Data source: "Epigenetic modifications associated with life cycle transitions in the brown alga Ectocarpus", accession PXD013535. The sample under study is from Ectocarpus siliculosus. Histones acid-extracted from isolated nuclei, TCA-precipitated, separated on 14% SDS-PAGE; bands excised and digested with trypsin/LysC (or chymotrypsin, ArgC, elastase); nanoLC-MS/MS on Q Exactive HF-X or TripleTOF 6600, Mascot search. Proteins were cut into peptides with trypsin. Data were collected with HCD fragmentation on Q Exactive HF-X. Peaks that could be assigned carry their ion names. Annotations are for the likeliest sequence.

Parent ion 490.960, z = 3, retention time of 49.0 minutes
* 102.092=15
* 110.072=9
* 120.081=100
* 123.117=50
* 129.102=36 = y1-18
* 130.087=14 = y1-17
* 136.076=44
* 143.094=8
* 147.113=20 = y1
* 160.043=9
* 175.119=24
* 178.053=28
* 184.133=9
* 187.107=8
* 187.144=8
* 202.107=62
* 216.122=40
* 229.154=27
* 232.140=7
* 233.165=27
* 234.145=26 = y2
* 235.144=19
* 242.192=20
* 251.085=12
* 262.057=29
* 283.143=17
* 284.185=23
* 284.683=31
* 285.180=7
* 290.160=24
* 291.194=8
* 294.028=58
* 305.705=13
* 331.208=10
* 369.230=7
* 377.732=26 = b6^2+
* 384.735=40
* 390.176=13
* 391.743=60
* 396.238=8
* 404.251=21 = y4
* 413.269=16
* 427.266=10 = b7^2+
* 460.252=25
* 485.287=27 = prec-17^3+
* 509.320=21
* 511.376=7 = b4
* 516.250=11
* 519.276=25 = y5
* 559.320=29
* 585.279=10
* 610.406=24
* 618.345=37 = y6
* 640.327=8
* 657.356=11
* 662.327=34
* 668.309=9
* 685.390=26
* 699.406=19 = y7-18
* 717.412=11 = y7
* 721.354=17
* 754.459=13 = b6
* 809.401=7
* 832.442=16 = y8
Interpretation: RKLLQDVVDGLSK (confidence 99%)
Molecular formula: C64H115N19O20; Cleavages seen: 8 of 12; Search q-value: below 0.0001; Source protein: ZNF598/HEL2 PAH domain-containing protein (Esi_0638_0005, D7G5E7); Protein positions: 991-1003; Taxon: Ectocarpus siliculosus; Precursor neutral mass: 1469.858 Da; Residues the ladder does not order: R1-L4, G10-L11